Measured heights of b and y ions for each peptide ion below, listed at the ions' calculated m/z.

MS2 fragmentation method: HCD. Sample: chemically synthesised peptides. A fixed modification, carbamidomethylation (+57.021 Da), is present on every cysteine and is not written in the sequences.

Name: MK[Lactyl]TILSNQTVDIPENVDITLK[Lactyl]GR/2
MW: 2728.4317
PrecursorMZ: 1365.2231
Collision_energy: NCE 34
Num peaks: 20
175.119 8 y1
232.140 13 y2
332.164 20 b2
432.257 9 y3
433.212 29 b3
545.341 6 y4
546.296 10 b4
646.388 17 y5
659.380 3 b5
746.412 2 b6
759.472 29 y6
874.499 12 y7
973.568 3 y8
1087.611 8 y9
1313.706 100 y11
1426.790 18 y12
1541.817 19 y13
1640.885 6 y14
1741.933 9 y15
1984.035 4 y17

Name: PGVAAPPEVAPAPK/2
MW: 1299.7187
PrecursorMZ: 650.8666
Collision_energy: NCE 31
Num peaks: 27
147.113 24 y1
155.081 64 b2
244.166 21 y2
254.150 49 b3
325.187 28 b4
356.205 7 y7^2+
396.224 34 b5
412.255 24 y4
453.258 28 y9^2+
483.293 11 y5
493.277 6 b6
582.361 4 y6
590.330 1 b7
602.340 2 y13^2+
711.404 3 y7
719.372 4 b8
808.456 10 y8
818.441 1 b9
889.478 8 b10
905.509 100 y9
976.546 12 y10
986.531 1 b11
1047.583 8 y11
1057.568 7 b12
1146.652 1 y12
1154.620 1 b13
1203.673 2 y13

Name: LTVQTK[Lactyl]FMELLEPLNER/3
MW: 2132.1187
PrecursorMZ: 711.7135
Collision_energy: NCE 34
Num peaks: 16
175.119 31 y1
215.139 21 b2
304.162 6 y2
314.207 5 b3
314.674 7 y5^2+
379.196 9 y6^2+
418.204 9 y3
442.266 5 b4
531.289 9 y4
628.341 100 y5
757.384 40 y6
870.468 31 y7
890.498 11 b7
983.552 9 y8
1112.595 6 y9
1150.581 11 b9

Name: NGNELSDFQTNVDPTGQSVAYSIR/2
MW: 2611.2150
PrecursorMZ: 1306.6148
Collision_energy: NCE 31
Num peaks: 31
172.072 2 b2
175.119 26 y1
286.115 8 b3
288.203 6 y2
375.235 40 y3
415.157 26 b4
528.241 8 b5
538.298 29 y4
609.336 30 y5
615.273 7 b6
647.325 1 y12^2+
708.404 14 y6
730.300 4 b7
795.436 20 y7
877.369 3 b8
923.495 7 y8
980.516 19 y9
1005.427 4 b9
1099.540 1 y20^2+
1106.475 3 b10
1178.616 100 y11
1220.518 2 b11
1293.643 49 y12
1319.586 8 b12
1392.712 8 y13
1434.613 6 b13
1506.755 12 y14
1607.802 14 y15
1735.861 8 y16
1882.929 1 y17
1997.956 1 y18

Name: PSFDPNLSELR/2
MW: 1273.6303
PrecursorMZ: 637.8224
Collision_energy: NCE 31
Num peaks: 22
175.119 10 y1
185.092 38 b2
288.203 11 y2
332.160 5 b3
414.732 8 y7^2+
417.246 2 y3
447.187 35 b4
472.246 1 y8^2+
504.278 7 y4
544.240 1 b5
545.780 1 y9^2+
617.362 4 y5
658.283 1 b6
731.405 6 y6
771.367 2 b7
828.457 100 y7
858.399 1 b8
943.484 16 y8
987.442 1 b9
1090.553 19 y9
1100.526 1 b10
1177.585 23 y10

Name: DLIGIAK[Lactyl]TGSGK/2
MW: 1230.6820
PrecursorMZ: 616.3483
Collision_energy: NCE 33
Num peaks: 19
147.113 4 y1
204.134 5 y2
229.118 53 b2
291.166 6 y3
342.202 7 b3
348.188 15 y4
360.698 2 y7^2+
399.224 19 b4
417.240 2 y8^2+
449.235 32 y5
471.269 11 b9^2+
502.293 4 y10^2+
512.308 1 b5
649.352 23 y6
720.389 62 y7
833.473 14 y8
884.509 1 b8
890.494 100 y9
1003.578 20 y10

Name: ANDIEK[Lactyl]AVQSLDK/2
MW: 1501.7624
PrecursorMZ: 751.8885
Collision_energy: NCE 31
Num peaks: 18
147.113 55 y1
186.087 25 b2
262.140 21 y2
301.114 100 b3
345.195 9 y6^2+
375.224 17 y3
414.198 13 b4
462.256 31 y4
543.241 9 b5
545.293 2 y9^2+
590.314 23 y5
659.348 1 y11^2+
689.383 38 y6
760.420 39 y7
814.394 3 b7
960.536 19 y8
1089.579 37 y9
1202.663 8 y10

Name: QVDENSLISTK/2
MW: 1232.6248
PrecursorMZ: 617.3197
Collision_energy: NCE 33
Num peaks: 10
147.113 100 y1
228.134 39 b2
248.160 12 y2
335.193 47 y3
448.277 21 y4
561.361 10 y5
648.393 16 y6
762.436 12 y7
891.478 6 y8
1006.505 38 y9

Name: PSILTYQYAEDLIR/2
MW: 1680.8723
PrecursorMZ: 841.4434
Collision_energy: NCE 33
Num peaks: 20
175.119 20 y1
185.092 47 b2
288.203 7 y2
298.176 56 b3
401.287 28 y3
411.260 11 b4
512.308 5 b5
516.314 11 y4
645.357 8 y5
675.371 2 b6
716.394 21 y6
803.430 2 b7
879.457 43 y7
1007.516 42 y8
1170.579 72 y9
1271.627 100 y10
1281.600 2 b11
1384.711 54 y11
1497.795 11 y12
1584.827 13 y13

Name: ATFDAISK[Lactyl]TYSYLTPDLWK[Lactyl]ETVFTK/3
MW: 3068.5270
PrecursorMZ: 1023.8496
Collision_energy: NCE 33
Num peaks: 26
147.113 18 y1
173.092 20 b2
248.160 36 y2
298.176 12 y5^2+
395.229 57 y3
435.187 29 b4
494.297 25 y4
506.225 37 b5
555.795 7 y8^2+
595.345 31 y5
619.309 26 b6
706.341 4 b7
718.377 42 y11^2+
724.388 44 y6
768.901 7 y12^2+
906.457 12 b8
924.504 51 y7
1007.504 11 b9
1110.583 50 y8
1170.568 5 b10
1223.667 20 y9
1257.600 9 b11
1338.694 15 y10
1435.747 100 y11
1536.794 24 y12
1649.879 8 y13

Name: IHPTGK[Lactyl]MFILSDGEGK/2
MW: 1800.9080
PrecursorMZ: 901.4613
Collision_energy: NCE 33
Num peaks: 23
147.113 7 y1
204.134 19 y2
251.150 100 b2
333.177 4 y3
348.203 1 b3
390.198 18 y4
449.251 2 b4
505.225 9 y5
592.257 24 y6
705.341 31 y7
776.390 24 y14^2+
818.425 17 y8
837.429 2 b7
844.919 7 y15^2+
965.494 20 y9
984.497 6 b8
1096.534 18 y10
1097.581 8 b9
1210.665 3 b10
1296.650 5 y11
1353.672 18 y12
1454.720 12 y13
1551.772 74 y14

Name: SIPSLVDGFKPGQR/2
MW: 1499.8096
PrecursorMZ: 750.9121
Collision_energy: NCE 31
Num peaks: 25
175.119 35 y1
201.123 10 b2
298.176 26 b3
303.178 2 y2
360.199 1 y3
395.222 1 y7^2+
452.735 2 y8^2+
457.252 26 y4
498.292 8 b5
502.270 10 y9^2+
522.790 3 b10^2+
558.812 4 y10^2+
571.316 3 b11^2+
585.347 8 y5
602.328 10 y11^2+
650.854 100 y12^2+
712.388 2 b7
789.437 27 y7
904.464 17 y8
1003.532 11 y9
1044.572 5 b10
1116.616 3 y10
1141.625 1 b11
1203.648 5 y11
1300.701 11 y12

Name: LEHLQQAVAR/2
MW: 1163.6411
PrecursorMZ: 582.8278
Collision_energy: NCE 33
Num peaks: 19
175.119 12 y1
243.134 4 b2
246.156 6 y2
345.224 4 y3
380.193 49 b3
416.262 11 y4
461.764 100 y8^2+
493.277 8 b4
526.286 10 y9^2+
544.320 20 y5
621.336 4 b5
672.379 77 y6
749.394 3 b6
785.463 71 y7
820.431 4 b7
919.500 3 b8
922.522 21 y8
990.537 1 b9
1051.564 2 y9